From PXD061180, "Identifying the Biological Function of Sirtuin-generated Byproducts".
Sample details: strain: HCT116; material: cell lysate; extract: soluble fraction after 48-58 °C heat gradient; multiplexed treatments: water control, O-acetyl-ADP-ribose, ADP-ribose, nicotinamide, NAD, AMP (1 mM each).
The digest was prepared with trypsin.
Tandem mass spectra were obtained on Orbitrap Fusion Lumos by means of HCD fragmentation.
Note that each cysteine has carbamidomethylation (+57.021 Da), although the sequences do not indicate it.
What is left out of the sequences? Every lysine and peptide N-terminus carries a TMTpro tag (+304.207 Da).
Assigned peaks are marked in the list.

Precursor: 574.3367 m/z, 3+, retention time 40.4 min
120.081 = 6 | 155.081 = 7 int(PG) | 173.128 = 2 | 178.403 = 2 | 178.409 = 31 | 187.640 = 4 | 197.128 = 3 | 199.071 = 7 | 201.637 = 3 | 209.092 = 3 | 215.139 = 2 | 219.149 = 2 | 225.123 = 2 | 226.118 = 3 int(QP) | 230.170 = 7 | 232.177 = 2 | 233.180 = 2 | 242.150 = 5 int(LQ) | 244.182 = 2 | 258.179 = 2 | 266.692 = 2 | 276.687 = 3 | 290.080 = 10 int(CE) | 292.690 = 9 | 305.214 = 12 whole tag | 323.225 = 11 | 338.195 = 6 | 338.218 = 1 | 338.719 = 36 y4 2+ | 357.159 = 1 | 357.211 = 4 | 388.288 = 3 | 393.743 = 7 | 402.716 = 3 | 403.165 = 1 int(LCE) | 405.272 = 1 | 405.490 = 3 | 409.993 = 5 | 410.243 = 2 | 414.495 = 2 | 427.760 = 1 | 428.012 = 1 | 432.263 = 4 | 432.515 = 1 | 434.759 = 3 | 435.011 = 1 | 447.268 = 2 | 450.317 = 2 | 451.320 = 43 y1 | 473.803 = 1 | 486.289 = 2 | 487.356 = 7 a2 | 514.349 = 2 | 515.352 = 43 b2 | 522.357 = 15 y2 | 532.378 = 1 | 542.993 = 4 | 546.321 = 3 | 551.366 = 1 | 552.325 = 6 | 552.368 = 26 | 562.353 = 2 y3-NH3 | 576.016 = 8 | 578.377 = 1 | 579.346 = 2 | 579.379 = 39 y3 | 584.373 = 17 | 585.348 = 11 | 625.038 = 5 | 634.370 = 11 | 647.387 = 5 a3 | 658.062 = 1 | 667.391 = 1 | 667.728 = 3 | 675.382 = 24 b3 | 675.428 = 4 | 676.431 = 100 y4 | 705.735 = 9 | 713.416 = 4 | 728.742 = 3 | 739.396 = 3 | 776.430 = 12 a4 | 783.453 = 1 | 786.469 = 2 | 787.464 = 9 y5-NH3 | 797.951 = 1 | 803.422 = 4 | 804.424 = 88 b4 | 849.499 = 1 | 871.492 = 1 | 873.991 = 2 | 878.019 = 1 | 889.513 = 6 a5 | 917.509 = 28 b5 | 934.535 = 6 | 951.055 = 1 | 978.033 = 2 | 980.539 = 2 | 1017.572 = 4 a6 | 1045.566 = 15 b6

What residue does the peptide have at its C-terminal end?
Lysine, K.

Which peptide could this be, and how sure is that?
PLCELQPGAK
Confidence: 0.99

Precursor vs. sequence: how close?
Compared with the calculated m/z (574.3352), the error amounts to +2.6 ppm.